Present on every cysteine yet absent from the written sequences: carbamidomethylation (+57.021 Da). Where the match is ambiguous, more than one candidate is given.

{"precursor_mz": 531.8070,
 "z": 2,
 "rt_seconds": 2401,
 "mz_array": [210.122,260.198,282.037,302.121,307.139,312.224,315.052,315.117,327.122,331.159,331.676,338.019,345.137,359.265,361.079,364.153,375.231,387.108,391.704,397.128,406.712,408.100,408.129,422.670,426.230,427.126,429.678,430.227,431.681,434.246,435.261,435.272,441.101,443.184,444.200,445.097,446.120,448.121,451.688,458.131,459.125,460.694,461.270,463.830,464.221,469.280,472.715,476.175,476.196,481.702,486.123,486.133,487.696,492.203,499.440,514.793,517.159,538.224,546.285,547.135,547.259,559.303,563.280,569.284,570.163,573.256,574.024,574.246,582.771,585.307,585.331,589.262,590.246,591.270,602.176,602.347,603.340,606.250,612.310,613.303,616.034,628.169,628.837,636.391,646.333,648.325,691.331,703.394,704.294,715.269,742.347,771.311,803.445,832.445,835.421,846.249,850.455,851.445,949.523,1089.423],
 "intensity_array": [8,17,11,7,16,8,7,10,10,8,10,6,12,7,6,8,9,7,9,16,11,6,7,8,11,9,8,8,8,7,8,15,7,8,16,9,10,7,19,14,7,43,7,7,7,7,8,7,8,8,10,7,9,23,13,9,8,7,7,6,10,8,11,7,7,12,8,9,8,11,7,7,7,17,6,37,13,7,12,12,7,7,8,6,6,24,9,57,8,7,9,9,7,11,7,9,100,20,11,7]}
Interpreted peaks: 260.198 [y2], 359.265 [y3], 602.347 [y5], 703.394 [y6], 850.455 [y7], 949.523 [y8], 461.270 [b4], 803.445 [b7], 585.331 [y5-NH3], 832.445 [y7-H2O], 345.137 [internal-TDQ], 492.203 [internal-FTDQ]
Sequence: LVFTDQVLK
Certainty: 0.80
Other candidates: IVFTDQVLK (0.20)
Observed mass: 1061.599 Da

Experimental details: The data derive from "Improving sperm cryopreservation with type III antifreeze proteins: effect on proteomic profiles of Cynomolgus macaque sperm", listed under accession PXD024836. The digest was prepared with trypsin. What were the spectra measured on? timsTOF Pro.